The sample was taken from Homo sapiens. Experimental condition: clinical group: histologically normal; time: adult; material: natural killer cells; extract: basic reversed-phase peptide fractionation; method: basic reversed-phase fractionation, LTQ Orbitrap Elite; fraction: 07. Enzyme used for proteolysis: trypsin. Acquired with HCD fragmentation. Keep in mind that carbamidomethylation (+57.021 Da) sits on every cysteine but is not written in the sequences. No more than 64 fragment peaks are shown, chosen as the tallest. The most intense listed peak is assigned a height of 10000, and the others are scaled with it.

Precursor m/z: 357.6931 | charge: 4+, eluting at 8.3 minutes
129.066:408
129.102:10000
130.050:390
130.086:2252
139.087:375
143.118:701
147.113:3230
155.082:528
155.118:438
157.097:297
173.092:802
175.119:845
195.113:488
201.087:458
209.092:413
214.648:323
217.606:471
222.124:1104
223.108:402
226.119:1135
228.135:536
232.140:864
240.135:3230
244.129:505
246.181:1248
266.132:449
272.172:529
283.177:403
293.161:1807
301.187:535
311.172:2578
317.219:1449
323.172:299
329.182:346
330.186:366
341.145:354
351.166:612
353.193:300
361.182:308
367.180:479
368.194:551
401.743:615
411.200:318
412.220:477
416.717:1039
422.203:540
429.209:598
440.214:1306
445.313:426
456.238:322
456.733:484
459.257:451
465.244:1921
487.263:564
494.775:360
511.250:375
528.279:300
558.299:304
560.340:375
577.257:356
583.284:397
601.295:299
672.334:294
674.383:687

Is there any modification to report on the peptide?
Yes, specifically cyclisation to pyroglutamate on the N-terminus.

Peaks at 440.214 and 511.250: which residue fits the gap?
The residue matching the gap of 71.036 is alanine (A), residue mass 71.037.

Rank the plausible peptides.
#1 [Gln->pyro-Glu]-QKAEADKNDKAVK [99%]

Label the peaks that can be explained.
y1-H2O	129.102
y1-NH3	130.086
y1	147.113
internal AE-CO	173.092
internal AE	201.087
y4-NH3 2+	214.648
b2-H2O	222.124
b2-NH3	223.108
b2	240.135
internal DK	244.129
y2	246.181
a3	283.177
b3-H2O	293.161
b3	311.172
y3	317.219
y6-NH3 2+	329.182
y9 3+	330.186
parent-H2O 4+	353.193
y7 2+	401.743
a4	412.220
b4-H2O	422.203
internal ADKN	429.209
b4	440.214
y4	445.313
y8 2+	459.257
y9 2+	494.775
b5	511.250
y5	560.340
b11-NH3 2+	583.284
y6	674.383

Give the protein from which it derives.
Heat shock protein HSP 90-beta (HSP90AB1, P08238), residues 640 to 652; it is shared, with other genes numbering 1.

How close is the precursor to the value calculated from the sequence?
Referenced to the computed m/z of 357.6927, the error is +1.2 ppm.